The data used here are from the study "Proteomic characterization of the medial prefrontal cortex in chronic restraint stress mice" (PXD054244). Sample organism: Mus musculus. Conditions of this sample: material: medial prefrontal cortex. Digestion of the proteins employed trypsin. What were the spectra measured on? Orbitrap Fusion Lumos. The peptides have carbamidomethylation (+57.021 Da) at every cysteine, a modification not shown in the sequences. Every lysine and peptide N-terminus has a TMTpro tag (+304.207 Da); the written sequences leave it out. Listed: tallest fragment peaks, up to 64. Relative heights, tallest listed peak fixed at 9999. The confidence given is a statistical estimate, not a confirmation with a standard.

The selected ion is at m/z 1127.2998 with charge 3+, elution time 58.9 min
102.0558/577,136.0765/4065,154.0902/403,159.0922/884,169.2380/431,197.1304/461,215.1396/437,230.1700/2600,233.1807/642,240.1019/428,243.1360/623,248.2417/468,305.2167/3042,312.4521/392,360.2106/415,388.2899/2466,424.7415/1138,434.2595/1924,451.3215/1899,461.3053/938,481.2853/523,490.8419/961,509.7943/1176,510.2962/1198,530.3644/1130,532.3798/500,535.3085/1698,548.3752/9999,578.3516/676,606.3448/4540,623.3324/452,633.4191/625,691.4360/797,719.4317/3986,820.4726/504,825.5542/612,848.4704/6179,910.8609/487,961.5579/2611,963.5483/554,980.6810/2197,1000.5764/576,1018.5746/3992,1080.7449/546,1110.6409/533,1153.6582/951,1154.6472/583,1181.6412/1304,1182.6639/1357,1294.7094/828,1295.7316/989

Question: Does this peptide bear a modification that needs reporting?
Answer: None to report.

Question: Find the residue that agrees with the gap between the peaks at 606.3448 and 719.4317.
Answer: The distance between the peaks is 113.0869, which fits the residue mass of leucine or isoleucine (L/I), 113.0841.

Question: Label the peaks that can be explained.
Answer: y1 at 451.3215, y2 at 548.3752, y3 at 980.6810, y3 2+ at 490.8419, y5 2+ at 633.4191, b1 at 434.2595, b2 at 535.3085, b3 at 606.3448, b4 at 719.4317, b5 at 848.4704, b6 at 961.5579, b7 at 1018.5746, b8 at 1181.6412, y2-H2O at 530.3644, y8-NH3 2+ at 820.4726, b7-H2O at 1000.5764, a3 at 578.3516, a4 at 691.4360, internal LT-H2O at 197.1304, internal LT at 215.1396, internal IE at 243.1360, internal VK at 532.3798, imm(E) at 102.0558, imm(Y) at 136.0765, imm(W) at 159.0922, intact tag at 305.2167

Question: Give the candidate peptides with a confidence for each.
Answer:
#1 ETAIELGYLTAEQFDEWVKPK, probability 99%

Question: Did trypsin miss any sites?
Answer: None present.